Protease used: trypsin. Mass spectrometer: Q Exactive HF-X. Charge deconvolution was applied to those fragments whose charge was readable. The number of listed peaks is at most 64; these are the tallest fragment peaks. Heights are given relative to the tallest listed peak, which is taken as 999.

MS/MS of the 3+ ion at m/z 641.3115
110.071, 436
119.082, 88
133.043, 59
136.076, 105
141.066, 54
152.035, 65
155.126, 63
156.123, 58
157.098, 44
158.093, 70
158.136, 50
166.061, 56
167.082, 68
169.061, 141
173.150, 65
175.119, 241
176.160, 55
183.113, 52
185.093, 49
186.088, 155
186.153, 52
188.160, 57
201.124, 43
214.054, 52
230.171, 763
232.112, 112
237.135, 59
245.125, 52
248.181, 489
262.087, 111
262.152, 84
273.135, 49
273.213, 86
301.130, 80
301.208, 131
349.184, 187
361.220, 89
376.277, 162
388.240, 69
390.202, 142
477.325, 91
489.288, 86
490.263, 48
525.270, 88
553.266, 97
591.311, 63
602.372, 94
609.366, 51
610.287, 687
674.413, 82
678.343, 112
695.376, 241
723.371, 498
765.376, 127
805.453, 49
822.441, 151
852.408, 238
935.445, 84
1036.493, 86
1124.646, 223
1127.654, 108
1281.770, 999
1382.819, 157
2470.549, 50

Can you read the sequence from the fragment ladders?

The 3+ precursor at m/z 641.3115 corresponds to a neutral mass of 1920.913 Da.

y ions in order from the C-terminus, measured from water plus a proton (19.018):
y1 175.119: +156.101 = R
y2 262.152: +87.033 = S
y3 361.220: +99.068 = V
y4 490.263: +129.043 = E
y5 591.311: +101.048 = T
y6 678.343: +87.032 = S
y7 765.376: +87.033 = S
y8 852.408: +87.032 = S
How far from the last y ion to MH+? 1069.51 = a gap (residues unknown)

b series read N-terminus first; origin at a proton (1.007):
b1 390.202: +389.195 = C(+57.02) with the terminal +229.16
b2 553.266: +163.064 = Y
b3 610.287: +57.021 = G
b4 723.371: +113.084 = L/I
b5 822.441: +99.070 = V

The complement of y 852.408 lies 248.08 from b 822.441: tentatively M(+15.99) + T, order unknown

Sequence with mass gaps: [TMT6plex]-C[Carbamidomethyl]YGLV[248.08 Da]SSSTEVSR. Read L as L or I.

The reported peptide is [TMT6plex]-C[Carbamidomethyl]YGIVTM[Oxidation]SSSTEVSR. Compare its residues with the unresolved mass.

TM[Oxidation] accounts for the 248.08 gap (calc. 248.083).
Its calculated mass is 1920.912 Da, and the precursor gives 1920.913.

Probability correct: 99%
Annotated peaks: 175.119 y1 +R; 262.152 y2 +S; 361.220 y3 +V; 490.263 y4 +E; 591.311 y5 +T; 678.343 y6 +S; 765.376 y7 +S; 852.408 y8 +S; 390.202 b1 +[TMT6plex]-C[Carbamidomethyl]; 553.266 b2 +Y; 610.287 b3 +G; 723.371 b4 +I; 822.441 b5 +V; 158.093 y1-NH3; 245.125 y2-NH3; 935.445 y9-CH4SO; 1036.493 y10-CH4SO; 525.270 a2; 695.376 a4; 133.043 imm C(cam); 136.076 imm Y; 230.171 cleaved tag